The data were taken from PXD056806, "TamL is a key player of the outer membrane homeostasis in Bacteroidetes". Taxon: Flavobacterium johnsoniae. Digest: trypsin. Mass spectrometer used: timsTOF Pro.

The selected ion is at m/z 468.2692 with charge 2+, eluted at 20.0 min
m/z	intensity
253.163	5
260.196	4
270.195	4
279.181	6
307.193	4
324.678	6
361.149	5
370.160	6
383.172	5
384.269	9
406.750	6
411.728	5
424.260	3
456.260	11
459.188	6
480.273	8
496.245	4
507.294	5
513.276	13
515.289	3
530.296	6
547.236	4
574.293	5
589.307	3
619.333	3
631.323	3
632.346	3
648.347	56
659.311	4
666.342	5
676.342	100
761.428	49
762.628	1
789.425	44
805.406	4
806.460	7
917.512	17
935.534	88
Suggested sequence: LRADGYLK
Conf.: 99%
Lower-ranked matches: none found
Modifications: none; Elemental formula: C42H70N12O12; Calculated monoisotopic mass: 934.5236 Da; Precursor mass error: +0.2 ppm; Matched intensity: 78%; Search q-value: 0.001; Order not shown by the fragments: A3-D4
Labelled peaks:
b2-NH3: 253.16
y2: 260.20
b2: 270.20
y7 2+: 411.73
b4: 456.26
y4: 480.27
b5-NH3: 496.25
b5: 513.28
y6-H2O: 648.35
b6-NH3: 659.31
y6: 666.34
b6: 676.34
a7: 761.43
b7: 789.43
y7-NH3: 805.41
precursor: 935.53